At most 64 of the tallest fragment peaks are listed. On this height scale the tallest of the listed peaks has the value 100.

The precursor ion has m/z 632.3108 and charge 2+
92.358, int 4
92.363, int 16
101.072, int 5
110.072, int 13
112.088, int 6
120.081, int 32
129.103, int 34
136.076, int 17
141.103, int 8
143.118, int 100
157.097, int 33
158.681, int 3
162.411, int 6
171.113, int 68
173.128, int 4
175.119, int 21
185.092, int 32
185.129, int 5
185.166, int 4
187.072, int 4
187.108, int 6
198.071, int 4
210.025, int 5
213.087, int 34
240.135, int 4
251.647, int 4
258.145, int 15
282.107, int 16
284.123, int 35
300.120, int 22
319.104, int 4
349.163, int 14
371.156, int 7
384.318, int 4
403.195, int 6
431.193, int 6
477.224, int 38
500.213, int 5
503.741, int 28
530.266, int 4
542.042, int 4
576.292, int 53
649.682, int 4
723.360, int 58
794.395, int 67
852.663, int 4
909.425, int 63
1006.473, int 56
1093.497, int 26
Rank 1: AVSPDAFVQACR - very high, 99%
Mods: none | Neutral mass: 1262.607 Da | Order taken from the database: A1-V2, A10-C11
Peak assignments:
a2: 143.118
b2: 171.113
y7: 794.395
y8: 909.425
y6: 723.360
y9: 1006.473
y5: 576.292
y4: 477.224
internal PDA: 284.123
internal PD: 213.087
internal SP-CO: 157.097
internal SP: 185.092
imm. F: 120.081
y9++: 503.741
y10: 1093.497
internal SPD: 300.120
y1: 175.119
internal SPD-H2O: 282.107
b3: 258.145
y3: 349.163
internal SPDA: 371.156
internal PDAF: 431.193
imm. R-NH3: 112.088
internal VS: 187.108
imm. Q: 101.072
b3-H2O: 240.135
internal DA: 187.072

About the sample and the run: organism=Salmo salar. The sample: material: skin mucus; time: 7 weeks of feeding. Protein cleavage by trypsin. Note that the data were acquired on Q Exactive with HCD fragmentation.